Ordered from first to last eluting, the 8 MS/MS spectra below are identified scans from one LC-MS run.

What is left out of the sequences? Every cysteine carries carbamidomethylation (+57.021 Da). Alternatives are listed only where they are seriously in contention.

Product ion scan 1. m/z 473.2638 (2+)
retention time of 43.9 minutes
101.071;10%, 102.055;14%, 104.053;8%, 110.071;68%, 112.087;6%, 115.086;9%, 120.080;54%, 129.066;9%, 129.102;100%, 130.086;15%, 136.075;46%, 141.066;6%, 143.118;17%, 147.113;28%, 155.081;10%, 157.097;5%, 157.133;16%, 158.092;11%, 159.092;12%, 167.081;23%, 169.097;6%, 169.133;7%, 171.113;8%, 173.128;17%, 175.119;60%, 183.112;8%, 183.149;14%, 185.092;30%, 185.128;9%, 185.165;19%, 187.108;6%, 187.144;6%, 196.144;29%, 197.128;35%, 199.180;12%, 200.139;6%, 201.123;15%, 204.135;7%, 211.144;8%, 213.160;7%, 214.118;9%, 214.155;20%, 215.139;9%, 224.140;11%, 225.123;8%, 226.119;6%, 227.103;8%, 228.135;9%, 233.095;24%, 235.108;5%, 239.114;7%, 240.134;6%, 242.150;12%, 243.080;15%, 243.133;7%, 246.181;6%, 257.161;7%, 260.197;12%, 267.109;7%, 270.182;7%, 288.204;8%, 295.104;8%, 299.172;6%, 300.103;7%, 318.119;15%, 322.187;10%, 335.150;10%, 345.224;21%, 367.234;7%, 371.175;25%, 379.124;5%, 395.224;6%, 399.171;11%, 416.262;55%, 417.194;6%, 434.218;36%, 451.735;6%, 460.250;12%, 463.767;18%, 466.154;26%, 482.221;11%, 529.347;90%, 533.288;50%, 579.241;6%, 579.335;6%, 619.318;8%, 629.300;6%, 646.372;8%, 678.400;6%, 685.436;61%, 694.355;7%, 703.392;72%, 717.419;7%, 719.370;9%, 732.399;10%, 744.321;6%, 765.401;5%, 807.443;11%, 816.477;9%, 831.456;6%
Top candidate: EMGVIAAVR - 99%
Source protein: Cold shock domain-containing protein E1 (CSDE1, A0A6J2DHG8)
Organism: Zalophus californianus
Fragment ions: a1 102.055 | M immonium 104.053 | R-NH3 immonium 112.087 | y1-NH3 158.092 | y1 175.119 | a2 233.095 | internal-AAV 242.150 | b2-H2O 243.080 | y2-NH3 257.161 | internal-GVI 270.182 | b3-H2O 300.103 | y3 345.224 | b4-H2O 399.171 | y4 416.262 | y5 529.347 | y7 685.436 | y8 816.477

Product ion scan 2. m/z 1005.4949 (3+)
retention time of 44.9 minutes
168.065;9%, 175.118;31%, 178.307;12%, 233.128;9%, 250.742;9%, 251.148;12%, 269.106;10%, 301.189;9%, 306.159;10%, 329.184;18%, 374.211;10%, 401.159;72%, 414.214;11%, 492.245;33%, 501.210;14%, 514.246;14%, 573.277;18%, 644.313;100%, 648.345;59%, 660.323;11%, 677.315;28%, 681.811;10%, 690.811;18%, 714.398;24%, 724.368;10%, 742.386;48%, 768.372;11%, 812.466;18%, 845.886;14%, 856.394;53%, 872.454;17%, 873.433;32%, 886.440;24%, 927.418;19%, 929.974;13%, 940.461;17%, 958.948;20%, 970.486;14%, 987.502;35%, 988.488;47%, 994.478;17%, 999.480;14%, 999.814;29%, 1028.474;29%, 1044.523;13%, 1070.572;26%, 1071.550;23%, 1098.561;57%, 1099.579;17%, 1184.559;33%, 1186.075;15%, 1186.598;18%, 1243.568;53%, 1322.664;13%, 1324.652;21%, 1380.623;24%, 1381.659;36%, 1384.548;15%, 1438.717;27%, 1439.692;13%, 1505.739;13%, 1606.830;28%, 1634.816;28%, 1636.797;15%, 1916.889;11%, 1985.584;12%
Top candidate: RPPAPEPPAGQPEGGPVHSQTAPDAPWDR - 99%
Source protein: Spectrin beta chain (SPTBN2, A0A6P9EVW2)
Organism: Zalophus californianus
Fragment ions: y1 175.118 | b5-H2O^2+ 251.148 | internal-PPAPE 492.245 | y4 573.277 | y5 644.313 | b6 648.345 | y12-H2O^2+ 681.811 | y12^2+ 690.811 | b16^2+ 768.372 | y16^2+ 845.886 | y7 856.394 | b18^2+ 886.440 | y8 927.418 | b19^2+ 929.974 | y18^2+ 958.948 | prec-H2O^3+ 999.480 | prec-NH3^3+ 999.814 | y9 1028.474 | b21^2+ 1044.523 | a11 1070.572 | b11 1098.561 | b24^2+ 1186.075 | y11 1243.568 | b13 1324.652 | y12 1380.623 | b14 1381.659 | b15 1438.717 | a17 1606.830 | b17 1634.816 | y18 1916.889

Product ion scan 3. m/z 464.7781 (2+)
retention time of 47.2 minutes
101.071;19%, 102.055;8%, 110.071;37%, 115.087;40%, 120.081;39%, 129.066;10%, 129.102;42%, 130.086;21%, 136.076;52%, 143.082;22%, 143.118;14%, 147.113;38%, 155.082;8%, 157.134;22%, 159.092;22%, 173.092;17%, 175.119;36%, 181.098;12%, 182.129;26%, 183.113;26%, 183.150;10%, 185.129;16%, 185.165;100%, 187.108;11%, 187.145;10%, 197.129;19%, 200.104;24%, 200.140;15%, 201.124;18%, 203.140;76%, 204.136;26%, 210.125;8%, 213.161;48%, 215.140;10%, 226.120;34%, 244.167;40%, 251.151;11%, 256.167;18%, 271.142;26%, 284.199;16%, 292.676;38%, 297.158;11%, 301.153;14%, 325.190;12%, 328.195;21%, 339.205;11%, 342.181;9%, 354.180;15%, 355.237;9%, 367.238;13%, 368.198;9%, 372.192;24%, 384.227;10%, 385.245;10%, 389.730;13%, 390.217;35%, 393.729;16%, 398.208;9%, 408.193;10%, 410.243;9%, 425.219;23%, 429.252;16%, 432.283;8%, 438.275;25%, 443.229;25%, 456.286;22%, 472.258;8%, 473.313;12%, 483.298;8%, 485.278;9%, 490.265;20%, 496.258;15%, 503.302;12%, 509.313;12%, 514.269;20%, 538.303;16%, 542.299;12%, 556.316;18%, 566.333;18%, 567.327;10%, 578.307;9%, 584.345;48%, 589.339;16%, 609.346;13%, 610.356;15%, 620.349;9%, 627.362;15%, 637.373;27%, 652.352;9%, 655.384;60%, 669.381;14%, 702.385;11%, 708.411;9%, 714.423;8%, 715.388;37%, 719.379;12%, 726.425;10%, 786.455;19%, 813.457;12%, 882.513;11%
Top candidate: LVATAQAALA - 99%
Source protein: Albumin (ALB, A0A6J2DJK1)
Organism: Zalophus californianus
Fragment ions: Q immonium 101.071 | y2-H2O 185.129 | a2 185.165 | y2 203.140 | b2 213.161 | y3-H2O 256.167 | internal-AQA 271.142 | b3 284.199 | internal-TAQ 301.153 | internal-AQAA 342.181 | b4-H2O 367.238 | internal-ATAQ 372.192 | internal-QAAL 384.227 | b4 385.245 | b5-H2O 438.275 | b5 456.286 | b6-H2O 566.333 | b6-NH3 567.327 | b6 584.345 | y7-H2O 627.362 | b7-H2O 637.373 | b7 655.384 | b8-H2O 708.411 | b8 726.425

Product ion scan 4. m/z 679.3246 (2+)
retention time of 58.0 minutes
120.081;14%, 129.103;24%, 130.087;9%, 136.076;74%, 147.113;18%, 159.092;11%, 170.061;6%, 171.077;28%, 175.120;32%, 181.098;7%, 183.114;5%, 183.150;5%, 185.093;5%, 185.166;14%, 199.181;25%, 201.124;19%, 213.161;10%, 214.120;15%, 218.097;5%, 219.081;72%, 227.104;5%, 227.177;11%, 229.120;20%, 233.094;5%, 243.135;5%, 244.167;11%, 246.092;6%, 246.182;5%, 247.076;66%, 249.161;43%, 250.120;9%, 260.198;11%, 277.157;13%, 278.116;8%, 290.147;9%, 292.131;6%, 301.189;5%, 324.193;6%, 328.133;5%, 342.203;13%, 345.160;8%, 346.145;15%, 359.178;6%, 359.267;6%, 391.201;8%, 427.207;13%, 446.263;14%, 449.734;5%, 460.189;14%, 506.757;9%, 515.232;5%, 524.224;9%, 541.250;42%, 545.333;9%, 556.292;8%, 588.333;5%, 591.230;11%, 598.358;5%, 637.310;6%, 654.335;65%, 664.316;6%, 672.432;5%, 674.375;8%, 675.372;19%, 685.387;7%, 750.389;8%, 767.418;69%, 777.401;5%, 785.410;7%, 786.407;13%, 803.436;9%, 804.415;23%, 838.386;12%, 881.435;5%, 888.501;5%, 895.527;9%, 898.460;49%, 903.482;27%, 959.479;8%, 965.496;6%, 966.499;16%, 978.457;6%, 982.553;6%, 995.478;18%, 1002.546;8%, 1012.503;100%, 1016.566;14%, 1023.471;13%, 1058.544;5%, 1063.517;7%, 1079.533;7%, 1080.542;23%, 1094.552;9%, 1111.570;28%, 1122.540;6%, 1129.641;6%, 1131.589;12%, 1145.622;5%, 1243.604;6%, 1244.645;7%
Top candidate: DMVNMLLNHDR - 99%
Source protein: Alpha-1,4 glucan phosphorylase (PYGB, A0A6J2FBA4)
Organism: Zalophus californianus
Fragment ions: y1 175.120 | internal-LL-CO 199.181 | internal-VN 214.120 | internal-NM-CO 218.097 | a2 219.081 | internal-LL 227.177 | internal-NM 246.092 | b2 247.076 | y2 290.147 | b3-H2O 328.133 | internal-MVN 345.160 | b3 346.145 | internal-NML 359.178 | y3 427.207 | y7^2+ 449.734 | b4 460.189 | y8^2+ 506.757 | y4-NH3 524.224 | y4 541.250 | y9^2+ 556.292 | b5 591.230 | y5-NH3 637.310 | y5 654.335 | y6-NH3 750.389 | y6 767.418 | y7-NH3 881.435 | y7 898.460 | y8-NH3 995.478 | y8 1012.503 | y9-NH3 1094.552 | y9 1111.570

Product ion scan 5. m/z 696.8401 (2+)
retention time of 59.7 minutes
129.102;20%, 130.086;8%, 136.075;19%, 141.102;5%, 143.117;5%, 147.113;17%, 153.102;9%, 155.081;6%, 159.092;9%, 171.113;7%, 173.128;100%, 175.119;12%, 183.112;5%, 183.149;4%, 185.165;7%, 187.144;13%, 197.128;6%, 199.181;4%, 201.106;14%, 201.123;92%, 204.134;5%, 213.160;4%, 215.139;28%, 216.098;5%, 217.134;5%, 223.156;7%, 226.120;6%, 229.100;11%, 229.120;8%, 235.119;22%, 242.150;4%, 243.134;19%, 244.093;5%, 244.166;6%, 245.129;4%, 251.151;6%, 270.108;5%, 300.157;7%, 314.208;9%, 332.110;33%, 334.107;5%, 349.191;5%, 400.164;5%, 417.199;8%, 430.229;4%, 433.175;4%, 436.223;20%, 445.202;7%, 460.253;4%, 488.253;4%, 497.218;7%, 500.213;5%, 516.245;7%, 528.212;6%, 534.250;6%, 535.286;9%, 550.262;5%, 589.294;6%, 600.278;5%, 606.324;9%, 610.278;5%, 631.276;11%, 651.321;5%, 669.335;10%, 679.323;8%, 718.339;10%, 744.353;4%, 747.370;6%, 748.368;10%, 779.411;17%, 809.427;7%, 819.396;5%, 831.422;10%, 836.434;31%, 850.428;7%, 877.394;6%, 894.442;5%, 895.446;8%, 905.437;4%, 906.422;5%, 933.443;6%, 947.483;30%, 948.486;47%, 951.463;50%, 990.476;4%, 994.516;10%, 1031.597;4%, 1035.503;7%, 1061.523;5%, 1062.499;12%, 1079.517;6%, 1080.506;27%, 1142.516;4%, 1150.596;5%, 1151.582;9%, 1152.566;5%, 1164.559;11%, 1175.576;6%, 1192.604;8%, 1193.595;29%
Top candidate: DIEGFLEENQAK - 99%
Source protein: Microtubule-actin cross-linking factor 1 isoform X12 (MACF1, A0A6J2FCI8)
Organism: Zalophus californianus
Fragment ions: y1-H2O 129.102 | y1-NH3 130.086 | y1 147.113 | a2 201.123 | b2 229.120 | y4 460.253 | y5 589.294 | y6 718.339 | y7 831.422 | y9 1035.503 | y10 1164.559

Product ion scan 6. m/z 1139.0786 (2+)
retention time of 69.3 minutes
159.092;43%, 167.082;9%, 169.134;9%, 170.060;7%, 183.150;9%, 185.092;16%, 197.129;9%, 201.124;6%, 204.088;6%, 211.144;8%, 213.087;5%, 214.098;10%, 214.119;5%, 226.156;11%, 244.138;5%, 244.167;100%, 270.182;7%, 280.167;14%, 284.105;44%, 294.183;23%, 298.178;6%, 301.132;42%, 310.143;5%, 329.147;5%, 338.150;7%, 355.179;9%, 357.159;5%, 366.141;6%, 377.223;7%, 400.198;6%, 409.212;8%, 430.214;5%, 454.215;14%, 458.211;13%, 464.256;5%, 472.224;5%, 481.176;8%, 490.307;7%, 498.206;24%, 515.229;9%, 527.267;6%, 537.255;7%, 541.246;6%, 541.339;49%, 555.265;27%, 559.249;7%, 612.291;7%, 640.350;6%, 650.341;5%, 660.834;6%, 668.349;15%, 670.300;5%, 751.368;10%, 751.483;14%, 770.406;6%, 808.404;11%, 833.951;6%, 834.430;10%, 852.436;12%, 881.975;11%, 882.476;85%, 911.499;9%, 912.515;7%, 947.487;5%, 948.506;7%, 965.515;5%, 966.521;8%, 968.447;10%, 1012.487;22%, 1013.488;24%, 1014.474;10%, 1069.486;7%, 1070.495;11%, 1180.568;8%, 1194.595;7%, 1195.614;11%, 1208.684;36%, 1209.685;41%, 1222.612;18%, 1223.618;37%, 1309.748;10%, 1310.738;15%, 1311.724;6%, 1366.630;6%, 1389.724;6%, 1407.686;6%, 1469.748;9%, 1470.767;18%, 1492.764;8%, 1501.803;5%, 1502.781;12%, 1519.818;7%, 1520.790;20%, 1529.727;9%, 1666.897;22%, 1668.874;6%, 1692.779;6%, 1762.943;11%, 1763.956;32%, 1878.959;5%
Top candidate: WNVDPPVCTPVTCPLPSIPK - 99%
Source protein: Beta-2-glycoprotein 1 (APOH, A0A6J2FP10)
Organism: Zalophus californianus
Fragment ions: W immonium 159.092 | y2-H2O 226.156 | y2 244.167 | internal-TPV-H2O 280.167 | b2-NH3 284.105 | internal-PPV 294.183 | internal-TPV 298.178 | b2 301.132 | internal-DPP 310.143 | internal-NVD 329.147 | internal-PVC 357.159 | b3 400.198 | internal-VDPP 409.212 | internal-PPVC 454.215 | internal-PVCT 458.211 | internal-TCPL 472.224 | b4-NH3 498.206 | b4 515.229 | y5 541.339 | internal-PPVCT 555.265 | b5 612.291 | internal-PVTCPL 668.349 | y7 751.483 | b7 808.404 | y16^2+ 881.975 | y8 911.499 | b8 968.447 | b9 1069.486 | y11 1208.684 | y11 isotope 1209.685 | y12 1309.748 | b12 1366.630 | y13 1469.748 | y16 1762.943

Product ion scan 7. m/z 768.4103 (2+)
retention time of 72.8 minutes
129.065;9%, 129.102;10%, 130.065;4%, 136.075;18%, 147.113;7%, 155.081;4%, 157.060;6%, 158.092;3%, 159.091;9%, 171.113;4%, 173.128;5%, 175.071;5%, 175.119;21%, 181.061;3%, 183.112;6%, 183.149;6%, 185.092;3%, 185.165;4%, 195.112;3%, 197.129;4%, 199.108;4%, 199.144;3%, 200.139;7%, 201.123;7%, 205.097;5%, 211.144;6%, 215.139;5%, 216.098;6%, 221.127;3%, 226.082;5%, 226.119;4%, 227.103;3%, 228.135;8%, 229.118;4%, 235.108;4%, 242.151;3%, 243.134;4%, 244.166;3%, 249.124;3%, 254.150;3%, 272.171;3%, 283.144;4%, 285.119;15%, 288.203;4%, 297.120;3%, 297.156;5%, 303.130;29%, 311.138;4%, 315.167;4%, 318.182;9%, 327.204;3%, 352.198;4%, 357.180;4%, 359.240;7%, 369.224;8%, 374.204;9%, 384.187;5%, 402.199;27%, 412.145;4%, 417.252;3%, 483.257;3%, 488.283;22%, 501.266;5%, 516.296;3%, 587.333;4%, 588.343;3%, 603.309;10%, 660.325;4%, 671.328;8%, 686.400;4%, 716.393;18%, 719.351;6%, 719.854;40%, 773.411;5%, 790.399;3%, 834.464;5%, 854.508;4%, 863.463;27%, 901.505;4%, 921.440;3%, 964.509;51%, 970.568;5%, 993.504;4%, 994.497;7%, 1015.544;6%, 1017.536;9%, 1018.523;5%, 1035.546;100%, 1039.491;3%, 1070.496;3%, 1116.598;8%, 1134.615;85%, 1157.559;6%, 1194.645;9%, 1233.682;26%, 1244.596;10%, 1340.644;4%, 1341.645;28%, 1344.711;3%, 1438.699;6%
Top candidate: SSQVVATFLDELAR - 99%
Source protein: Thimet oligopeptidase (THOP1, A0A6J2C2Q4)
Organism: Zalophus californianus
Fragment ions: b2-H2O 157.060 | y1-NH3 158.092 | internal-VA 171.113 | b2 175.071 | y1 175.119 | internal-VV 199.144 | internal-QV-CO 200.139 | internal-LD-CO 201.123 | internal-EL-CO 215.139 | internal-SQ 216.098 | internal-TF-CO 221.127 | internal-QV 228.135 | internal-LD 229.118 | internal-EL 243.134 | internal-TF 249.124 | b3-H2O 285.119 | internal-SQV-H2O 297.156 | b3 303.130 | internal-SQV 315.167 | internal-QVV 327.204 | y3 359.240 | a4 374.204 | b4-H2O 384.187 | b4 402.199 | b5-H2O 483.257 | y4 488.283 | b5 501.266 | y5 603.309 | y6 716.393 | y7 863.463 | y8 964.509 | y9-H2O 1017.536 | y9-NH3 1018.523 | y9 1035.546 | y10-H2O 1116.598 | y10 1134.615 | y11 1233.682 | y12-NH3 1344.711

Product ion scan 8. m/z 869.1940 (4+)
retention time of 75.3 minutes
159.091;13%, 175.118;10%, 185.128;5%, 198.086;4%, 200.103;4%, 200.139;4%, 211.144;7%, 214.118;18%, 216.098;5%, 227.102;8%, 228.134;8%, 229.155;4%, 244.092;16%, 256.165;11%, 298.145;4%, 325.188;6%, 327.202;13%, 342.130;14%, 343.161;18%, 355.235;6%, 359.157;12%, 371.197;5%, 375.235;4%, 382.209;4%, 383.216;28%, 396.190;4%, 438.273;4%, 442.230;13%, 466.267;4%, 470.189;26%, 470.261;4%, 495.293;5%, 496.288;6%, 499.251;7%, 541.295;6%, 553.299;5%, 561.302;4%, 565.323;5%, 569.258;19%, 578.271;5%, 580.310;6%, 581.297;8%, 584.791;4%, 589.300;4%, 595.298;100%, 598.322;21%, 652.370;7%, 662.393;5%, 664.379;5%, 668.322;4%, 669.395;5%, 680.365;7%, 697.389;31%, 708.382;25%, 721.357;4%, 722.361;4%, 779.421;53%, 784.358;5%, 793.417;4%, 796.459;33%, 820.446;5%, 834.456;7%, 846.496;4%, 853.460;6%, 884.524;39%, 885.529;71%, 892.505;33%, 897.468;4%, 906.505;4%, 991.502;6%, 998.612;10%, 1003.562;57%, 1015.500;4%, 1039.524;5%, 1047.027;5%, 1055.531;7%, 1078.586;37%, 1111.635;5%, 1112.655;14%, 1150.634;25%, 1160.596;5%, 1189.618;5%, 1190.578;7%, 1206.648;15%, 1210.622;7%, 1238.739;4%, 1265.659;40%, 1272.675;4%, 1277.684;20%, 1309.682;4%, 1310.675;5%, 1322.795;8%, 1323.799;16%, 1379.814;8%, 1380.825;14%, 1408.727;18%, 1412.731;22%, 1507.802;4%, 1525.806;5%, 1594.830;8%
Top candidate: VGVVDQVVPEDQVQSTAQSVMAQWLAIPDHAR - 99%
Source protein: Enoyl-CoA delta isomerase 1, mitochondrial (ECI1, A0A6J2EHW4)
Organism: Zalophus californianus
Fragment ions: W immonium 159.091 | y1 175.118 | internal-LA 185.128 | internal-QS-H2O 198.086 | internal-AQ 200.103 | internal-QV-CO 200.139 | internal-IP 211.144 | internal-QS 216.098 | internal-PE 227.102 | internal-QV 228.134 | b3 256.165 | internal-QVV 327.202 | internal-PED 342.130 | internal-VDQ 343.161 | b4 355.235 | internal-GVVD 371.197 | y3 383.216 | internal-VVDQ 442.230 | internal-PEDQ 470.189 | b5 470.261 | internal-PEDQV 569.258 | y5-NH3 578.271 | b6-H2O 580.310 | b6-NH3 581.297 | y5 595.298 | b6 598.322 | a7 669.395 | b7-NH3 680.365 | b7 697.389 | y6 708.382 | y7 779.421 | b8 796.459 | y8 892.505 | y16^2+ 897.468 | y18^2+ 991.502 | y19-NH3^2+ 1047.027 | y19^2+ 1055.531 | y9 1078.586 | y21-NH3^2+ 1160.596 | y10-NH3 1189.618 | y10 1206.648 | b12 1265.659 | y11 1277.684 | y12 1408.727 | y13 1507.802 | y14 1594.830
Apparently also in the isolation window: EGGLGPLNIPLLADVTR (2+), giving b3 244.092 | y3 375.235 | y5 561.302 | y8 884.524

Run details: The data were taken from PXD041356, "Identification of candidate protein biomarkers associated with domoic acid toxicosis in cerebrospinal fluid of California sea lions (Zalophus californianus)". The sample was obtained from Zalophus californianus. Proteomics of cerebrospinal fluid from stranded California sea lions to find candidate biomarkers of domoic acid toxicosis. Animals were grouped as acute toxicosis (n=8), chronic toxicosis (n=19) or no toxicosis (n=13), with 40 post-mortem CSF samples analysed label-free. Conditions of this sample: material: cerebrospinal fluid; setting: stranded animals in rehabilitation, collected post-mortem. The protein sample was treated with trypsin for digestion. Spectra were acquired on Orbitrap Fusion Lumos.